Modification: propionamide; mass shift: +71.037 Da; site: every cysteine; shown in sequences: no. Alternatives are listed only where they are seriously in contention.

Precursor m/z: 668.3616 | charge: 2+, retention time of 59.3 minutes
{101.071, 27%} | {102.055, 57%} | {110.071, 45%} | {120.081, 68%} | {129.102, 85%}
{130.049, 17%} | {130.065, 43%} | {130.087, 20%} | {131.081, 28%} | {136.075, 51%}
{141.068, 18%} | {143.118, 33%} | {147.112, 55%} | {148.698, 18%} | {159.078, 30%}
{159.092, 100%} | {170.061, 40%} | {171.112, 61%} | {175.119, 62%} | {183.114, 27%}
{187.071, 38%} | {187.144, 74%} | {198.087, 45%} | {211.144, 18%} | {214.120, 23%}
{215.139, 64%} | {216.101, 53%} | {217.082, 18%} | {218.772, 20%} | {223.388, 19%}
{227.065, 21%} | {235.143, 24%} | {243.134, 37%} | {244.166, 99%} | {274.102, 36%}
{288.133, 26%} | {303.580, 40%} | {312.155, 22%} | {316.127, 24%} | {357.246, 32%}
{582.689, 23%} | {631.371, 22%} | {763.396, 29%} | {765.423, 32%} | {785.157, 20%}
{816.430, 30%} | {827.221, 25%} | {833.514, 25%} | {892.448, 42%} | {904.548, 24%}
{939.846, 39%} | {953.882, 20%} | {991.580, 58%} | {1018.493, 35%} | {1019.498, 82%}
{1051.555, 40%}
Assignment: ASGESAYLSILPK
Confidence: 0.99
Modifications: none; Molecular formula: C60H98N14O20; Error: +0.3 ppm; Backbone bonds with an ion: 8 of 12; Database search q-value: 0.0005; Protein: Pleckstrin homology like domain family B member 2 (PHLDB2, A0A3Q1MN56); Taxon: Bos taurus; Observed mass: 1334.709 Da; Order not shown by the fragments: A1-S2, Y7-I10
Annotation:
244.166 y2
129.102 y1-H2O
991.580 y9
102.055 E immonium
147.112 y1
216.101 b3
136.075 Y immonium
198.087 b3-H2O
274.102 internal SGE
357.246 y3
159.078 b2
131.081 a2
833.514 y7
904.548 y8
130.087 y1-NH3
141.068 b2-H2O

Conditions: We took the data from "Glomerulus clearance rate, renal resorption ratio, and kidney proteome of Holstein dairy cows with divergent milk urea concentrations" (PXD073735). The sample analysed here came from Bos taurus. Sample conditions: strain: German Holstein; material: kidney cortex and medulla; medium: total mixed ration, 15% crude protein. Cleaved with trypsin. Mass spectrometer used: Q Exactive HF.